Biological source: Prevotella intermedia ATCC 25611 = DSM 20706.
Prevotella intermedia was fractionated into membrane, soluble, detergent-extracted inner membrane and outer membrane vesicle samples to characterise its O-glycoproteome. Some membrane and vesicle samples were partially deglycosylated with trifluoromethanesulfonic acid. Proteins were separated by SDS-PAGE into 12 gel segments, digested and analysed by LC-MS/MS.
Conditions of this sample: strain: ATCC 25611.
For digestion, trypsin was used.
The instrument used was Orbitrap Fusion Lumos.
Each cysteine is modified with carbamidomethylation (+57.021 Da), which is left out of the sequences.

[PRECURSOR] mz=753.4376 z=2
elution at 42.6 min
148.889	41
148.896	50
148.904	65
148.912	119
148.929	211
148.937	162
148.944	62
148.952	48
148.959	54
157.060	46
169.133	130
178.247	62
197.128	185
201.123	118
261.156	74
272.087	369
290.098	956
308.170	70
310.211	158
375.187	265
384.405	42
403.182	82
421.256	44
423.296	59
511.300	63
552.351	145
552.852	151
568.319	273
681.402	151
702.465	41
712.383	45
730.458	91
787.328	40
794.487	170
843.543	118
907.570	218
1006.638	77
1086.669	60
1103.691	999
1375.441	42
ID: SSDIPVILIGHINK (confident)
Chemical formula: C68H116N18O20 | Theoretical neutral mass: 1504.8613 Da | Share of listed intensity explained: 78% | Source protein: DNA repair protein RadA (radA, A0A2M8TKR9) | Position in protein: 209-222 | Organism: Prevotella intermedia
Peak labels: [(1103.691, "y10"), (290.098, "b3"), (272.087, "b3-H2O"), (568.319, "y5"), (375.187, "a4"), (907.570, "y8"), (197.128, "int PV"), (794.487, "y7"), (310.211, "int IPV"), (681.402, "y6"), (552.852, "y10²⁺ M+1"), (552.351, "y10²⁺"), (169.133, "int PV-CO"), (403.182, "b4"), (1006.638, "y9"), (261.156, "y2"), (308.170, "int IGH"), (511.300, "y4"), (1086.669, "y10-NH3"), (423.296, "int IPVI"), (157.060, "b2-H2O"), (712.383, "b7"), (421.256, "int LIGH")]